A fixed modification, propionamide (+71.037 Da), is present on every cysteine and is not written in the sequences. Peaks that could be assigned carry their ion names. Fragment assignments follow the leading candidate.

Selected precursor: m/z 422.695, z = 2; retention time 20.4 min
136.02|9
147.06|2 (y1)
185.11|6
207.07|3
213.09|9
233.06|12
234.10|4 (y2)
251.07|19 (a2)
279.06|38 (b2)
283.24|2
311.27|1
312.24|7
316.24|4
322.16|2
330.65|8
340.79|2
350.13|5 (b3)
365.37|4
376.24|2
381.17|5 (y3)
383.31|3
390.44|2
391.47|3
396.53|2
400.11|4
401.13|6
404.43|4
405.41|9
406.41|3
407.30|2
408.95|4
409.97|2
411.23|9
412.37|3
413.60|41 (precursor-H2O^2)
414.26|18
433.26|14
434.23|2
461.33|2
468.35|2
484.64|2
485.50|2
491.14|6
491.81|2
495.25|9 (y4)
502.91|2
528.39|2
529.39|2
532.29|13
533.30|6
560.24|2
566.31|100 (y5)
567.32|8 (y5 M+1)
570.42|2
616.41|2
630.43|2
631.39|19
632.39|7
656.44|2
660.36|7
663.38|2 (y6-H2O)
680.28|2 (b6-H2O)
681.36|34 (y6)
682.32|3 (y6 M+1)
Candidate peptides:
* YDANFSK (confidence 99%)
Explained intensity: 53%
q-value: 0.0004
Measured neutral mass: 843.375 Da
Residues the ladder does not order: none

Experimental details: Conditions of this sample: run type: fraction series; organism: Methanosaeta and Candidatus Velamenicoccus archaeovorus (enrichment culture); material: cells; medium: methanogenic medium with limonene as carbon source; extract: 10 000 S pellet (10kS cells); fraction: gel slice 04. The proteins had been digested by trypsin. Acquisition details: instrument LTQ Orbitrap Velos, fragmentation CID. Fragment m/z values are accurate only to about 0.5.